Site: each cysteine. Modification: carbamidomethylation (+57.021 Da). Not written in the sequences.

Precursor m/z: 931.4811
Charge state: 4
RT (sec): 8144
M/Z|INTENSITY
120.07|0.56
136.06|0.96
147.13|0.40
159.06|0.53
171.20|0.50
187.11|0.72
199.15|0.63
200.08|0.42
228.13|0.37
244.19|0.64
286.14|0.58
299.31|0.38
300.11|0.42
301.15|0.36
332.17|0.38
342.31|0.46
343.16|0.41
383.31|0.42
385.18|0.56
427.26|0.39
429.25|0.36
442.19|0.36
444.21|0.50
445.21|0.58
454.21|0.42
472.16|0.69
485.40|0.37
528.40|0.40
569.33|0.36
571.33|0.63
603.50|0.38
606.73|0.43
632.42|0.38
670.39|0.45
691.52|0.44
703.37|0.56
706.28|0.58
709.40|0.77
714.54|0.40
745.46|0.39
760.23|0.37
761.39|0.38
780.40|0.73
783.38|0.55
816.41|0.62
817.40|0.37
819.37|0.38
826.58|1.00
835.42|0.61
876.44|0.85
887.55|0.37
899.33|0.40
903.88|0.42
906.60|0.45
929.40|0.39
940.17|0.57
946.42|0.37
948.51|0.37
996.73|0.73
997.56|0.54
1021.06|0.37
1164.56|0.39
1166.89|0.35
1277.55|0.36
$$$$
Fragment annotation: 147.13 y1 | 244.19 y2 | 429.25 y4 | 703.37 y6 | 816.41 y7 | 887.55 y8 | 940.17 y17(2+) | 996.73 y18(2+) | 187.11 b2 | 286.14 b3 | 472.16 b5 | 571.33 b6 | 670.39 b7 | 783.38 b8 | 454.21 b5-H2O | 159.06 a2 | 120.07 imm(F) | 136.06 imm(Y) | 817.40 y7 iso1
Sequence: DAVGEVVLNNLYSQTQLQVSFGINM(+15.99)VALHHGQPK (99%)
Modified residues: oxidation on M25
Calculated mass: 3721.8886 Da
Mass error: +1.8 ppm
Intensity explained: 34%
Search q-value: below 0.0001
Observed mass: 3721.895 Da
Residues the ladder does not order: D1-A2, G4-E5, N9-Q16, Q18-V26, G31-Q32

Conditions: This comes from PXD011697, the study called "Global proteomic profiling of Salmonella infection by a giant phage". The sample: organism: Salmonella enterica serovar Typhimurium; material: cells; medium: M9CA medium with glucose. Proteolytic enzyme: trypsin. Which instrument? Orbitrap Fusion Lumos. MS2 resolution: low (0.5 m/z tolerance).